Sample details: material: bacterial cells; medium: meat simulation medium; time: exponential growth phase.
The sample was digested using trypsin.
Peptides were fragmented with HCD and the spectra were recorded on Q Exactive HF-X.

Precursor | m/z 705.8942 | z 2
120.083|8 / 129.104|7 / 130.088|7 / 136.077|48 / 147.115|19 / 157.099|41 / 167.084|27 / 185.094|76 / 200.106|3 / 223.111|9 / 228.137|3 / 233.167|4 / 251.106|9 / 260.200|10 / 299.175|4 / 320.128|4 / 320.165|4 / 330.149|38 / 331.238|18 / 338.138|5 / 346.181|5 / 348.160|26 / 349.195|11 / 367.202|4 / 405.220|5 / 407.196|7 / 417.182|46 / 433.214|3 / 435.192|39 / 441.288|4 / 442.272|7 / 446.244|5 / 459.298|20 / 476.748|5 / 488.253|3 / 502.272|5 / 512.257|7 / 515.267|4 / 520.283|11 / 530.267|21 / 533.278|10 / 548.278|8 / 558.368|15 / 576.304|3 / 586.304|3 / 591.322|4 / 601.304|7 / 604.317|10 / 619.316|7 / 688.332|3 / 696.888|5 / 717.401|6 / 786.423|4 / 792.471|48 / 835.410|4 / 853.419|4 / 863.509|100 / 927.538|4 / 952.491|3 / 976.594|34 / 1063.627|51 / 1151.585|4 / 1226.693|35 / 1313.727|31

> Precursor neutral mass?
1409.774 Da; that is (m/z − 1.00728) times 2.

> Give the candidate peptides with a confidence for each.
PSYSIASFVQAIK
Match probability: 99%
Next best: -

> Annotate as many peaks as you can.
y1 (147.115); y2 (260.200); y3 (331.238); y4 (459.298); y5 (558.368); y7 (792.471); y8 (863.509); y9 (976.594); y10 (1063.627); y11 (1226.693); y12 (1313.727); b2 (185.094); b3 (348.160); b4 (435.192); b5 (548.278); b6 (619.316); b8 (853.419); b9 (952.491); b11 (1151.585); y1-H2O (129.104); y1-NH3 (130.088); y4-H2O (441.288); y4-NH3 (442.272); b2-H2O (167.084); b3-H2O (330.149); b4-H2O (417.182); b5-H2O (530.267); b6-H2O (601.304); b7-H2O (688.332); b8-H2O (835.410); a2 (157.099); a3 (320.165); a4 (407.196); a5 (520.283); a6 (591.322); p-H2O++ (696.888); internal-QA (200.106); internal-SY-CO (223.111); internal-VQ (228.137); internal-SY (251.106); internal-VQA (299.175); internal-SYS-H2O (320.128); internal-SYS (338.138); internal-ASFV (405.220); internal-FVQA (446.244); immonium F (120.083); immonium Y (136.077)

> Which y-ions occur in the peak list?
y1, y2, y3, y4, y5, y7, y8, y9, y10, y11 and y12.

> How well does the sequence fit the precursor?
The m/z should be 705.8850 in theory, so the error is +13.0 ppm.

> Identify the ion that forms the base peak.
Ion y8 is the peak at m/z 863.509: the last 8 residues (ASFVQAIK), charge 1+.